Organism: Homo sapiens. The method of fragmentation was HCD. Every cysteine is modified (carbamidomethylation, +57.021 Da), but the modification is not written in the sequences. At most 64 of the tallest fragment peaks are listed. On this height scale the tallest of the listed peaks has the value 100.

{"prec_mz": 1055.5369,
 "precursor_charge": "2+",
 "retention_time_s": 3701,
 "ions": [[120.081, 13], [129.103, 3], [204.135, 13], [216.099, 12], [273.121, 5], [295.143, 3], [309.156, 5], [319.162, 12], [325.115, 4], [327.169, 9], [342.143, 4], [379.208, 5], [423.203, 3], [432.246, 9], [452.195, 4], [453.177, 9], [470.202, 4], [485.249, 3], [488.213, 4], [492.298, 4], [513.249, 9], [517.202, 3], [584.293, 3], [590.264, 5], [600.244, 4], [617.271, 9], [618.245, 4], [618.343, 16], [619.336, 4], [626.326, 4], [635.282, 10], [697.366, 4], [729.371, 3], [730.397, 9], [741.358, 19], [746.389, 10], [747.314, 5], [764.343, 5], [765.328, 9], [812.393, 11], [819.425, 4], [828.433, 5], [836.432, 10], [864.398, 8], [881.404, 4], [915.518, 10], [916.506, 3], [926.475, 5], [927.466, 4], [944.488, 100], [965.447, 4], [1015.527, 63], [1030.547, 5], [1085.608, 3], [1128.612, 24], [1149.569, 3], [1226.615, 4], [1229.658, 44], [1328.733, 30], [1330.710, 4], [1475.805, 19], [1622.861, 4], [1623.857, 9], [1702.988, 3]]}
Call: TNGSQFFVTLAPTQWLDGK (99%)
Explained intensity: 74%; Protein: Peptidyl-prolyl cis-trans isomerase-like 1 (PPIL1, Q9Y3C6); Protein positions: 107-125; Protein's organism: Homo sapiens
Explained peaks: {"944.488": "y_8", "1015.527": "y_9", "1229.658": "y_11", "1328.733": "y_12", "1128.612": "y_10", "741.358": "internal PTQWLD", "1475.805": "y_13", "120.081": "imm. F", "204.135": "y_2", "319.162": "y_3", "216.099": "b_2", "746.389": "y_6", "635.282": "b_6", "513.249": "internal PTQW", "327.169": "internal PTQ", "765.328": "b_7-NH3", "617.271": "b_6-H2O", "432.246": "y_4", "864.398": "b_8-NH3", "273.121": "b_3", "764.343": "b_7-H2O", "926.475": "y_8-H2O", "309.156": "internal PTQ-H2O", "488.213": "b_5", "470.202": "b_5-H2O", "342.143": "b_4-H2O", "1622.861": "y_14", "927.466": "y_8-NH3", "965.447": "b_9-NH3", "423.203": "internal QFF", "129.103": "y_1-H2O", "295.143": "internal FF", "1149.569": "b_11-NH3"}